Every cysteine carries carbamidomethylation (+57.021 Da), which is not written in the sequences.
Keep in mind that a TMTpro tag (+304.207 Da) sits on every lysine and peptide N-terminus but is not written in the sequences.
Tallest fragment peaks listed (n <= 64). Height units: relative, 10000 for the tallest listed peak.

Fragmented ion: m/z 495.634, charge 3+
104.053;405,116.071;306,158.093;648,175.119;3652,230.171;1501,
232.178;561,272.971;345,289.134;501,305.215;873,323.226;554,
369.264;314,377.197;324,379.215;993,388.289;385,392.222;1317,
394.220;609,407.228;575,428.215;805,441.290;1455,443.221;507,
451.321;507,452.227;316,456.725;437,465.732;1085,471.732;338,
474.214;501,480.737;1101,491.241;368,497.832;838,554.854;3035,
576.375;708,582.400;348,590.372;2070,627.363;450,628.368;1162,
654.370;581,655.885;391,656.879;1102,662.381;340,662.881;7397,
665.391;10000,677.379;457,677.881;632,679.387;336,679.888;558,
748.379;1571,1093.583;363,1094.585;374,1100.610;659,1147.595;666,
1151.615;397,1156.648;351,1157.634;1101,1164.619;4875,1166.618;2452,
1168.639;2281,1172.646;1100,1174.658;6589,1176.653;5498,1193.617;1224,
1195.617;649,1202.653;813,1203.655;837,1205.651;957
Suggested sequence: KGSINAMR (secure, 99%)
Mods: only the fixed ones
Calculated monoisotopic mass: 1483.8790 Da
Share of listed intensity explained: 20%
Bonds covered: 6 of 7
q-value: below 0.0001
Protein match: Glutathione S-transferase kappa 1 (Gstk1, Q9DCM2)
Order not shown by the fragments: G2-S3
Annotated peaks:
  175.12 y1
  554.85 b5 2+
  590.37 b6 2+
  748.38 y7
  441.29 b3 2+
  305.22 tag ion
  497.83 b4 2+
  158.09 y1-NH3
  289.13 y2-NH3
  474.21 y4-NH3
  104.05 immonium M
  491.24 y4
  377.20 y3
  369.26 b1 2+

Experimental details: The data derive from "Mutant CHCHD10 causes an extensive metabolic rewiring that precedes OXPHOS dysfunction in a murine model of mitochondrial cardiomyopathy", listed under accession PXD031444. Taxon: Mus musculus. Recorded for this sample: material: heart. Enzyme used for proteolysis: trypsin. Spectra were recorded on Orbitrap Fusion Lumos using HCD fragmentation.